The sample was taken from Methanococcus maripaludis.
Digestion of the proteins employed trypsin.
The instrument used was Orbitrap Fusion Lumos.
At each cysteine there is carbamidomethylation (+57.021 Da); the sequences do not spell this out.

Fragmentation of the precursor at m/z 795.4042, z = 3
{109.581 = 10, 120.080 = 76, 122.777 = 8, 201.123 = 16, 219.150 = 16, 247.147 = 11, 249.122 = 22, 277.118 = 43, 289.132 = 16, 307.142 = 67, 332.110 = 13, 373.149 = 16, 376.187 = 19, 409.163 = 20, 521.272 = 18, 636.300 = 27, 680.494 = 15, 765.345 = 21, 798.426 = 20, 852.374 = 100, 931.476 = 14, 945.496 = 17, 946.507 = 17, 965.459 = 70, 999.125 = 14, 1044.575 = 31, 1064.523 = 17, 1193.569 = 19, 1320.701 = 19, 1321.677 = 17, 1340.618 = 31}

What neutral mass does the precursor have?
2383.191 Da; that is (m/z − 1.00728) times 3.

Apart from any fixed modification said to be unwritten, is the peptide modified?
No, nothing to report.

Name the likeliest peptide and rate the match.
  ISLDQLQFVFEVISEDTICK, 99%

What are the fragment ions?
307.142 y2; 521.272 y4; 636.300 y5; 765.345 y6; 852.374 y7; 965.459 y8; 1064.523 y9; 1193.569 y10; 1340.618 y11; 201.123 b2; 798.426 b7; 945.496 b8; 1044.575 b9; 289.132 y2-H2O; 249.122 internal FE-CO; 277.118 internal FE; 332.110 internal SED; 376.187 internal VFE; 120.080 immonium F; 946.507 b8 13C

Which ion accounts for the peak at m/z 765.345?
The m/z 765.345 peak is y6, meaning the last 6 residues (EDTICK), charge 1+.

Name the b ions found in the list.
b2, b7, b8 and b9.